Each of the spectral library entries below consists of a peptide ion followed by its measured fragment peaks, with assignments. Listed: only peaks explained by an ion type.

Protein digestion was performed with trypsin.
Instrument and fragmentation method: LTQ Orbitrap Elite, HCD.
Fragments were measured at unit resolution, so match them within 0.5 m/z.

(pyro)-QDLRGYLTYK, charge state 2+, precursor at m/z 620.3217
129.1 32 y(1)-H2O
136.1 50 imm(Y)
147.1 45 y(1)
292.2 4 y(2)-H2O
310.2 38 y(2)
411.3 15 y(3)
465.9 13 b(8)(2+)
496.3 9 b(4)
507.5 100 y(8)(2+)
524.2 7 y(4)
611.6 43 precursor-H2O(2+)
716.4 16 b(6)
744.5 15 y(6)
801.5 8 a(7)
829.5 28 b(7)
830.4 10 b(7) 13C
902.5 10 a(8)
912.5 20 b(8)-H2O
930.5 48 b(8)
931.5 19 b(8) 13C
1065.6 18 a(9)
1093.6 32 b(9)
1094.6 15 b(9) 13C
1111.6 6 y(9)-NH3
Match confidence: secure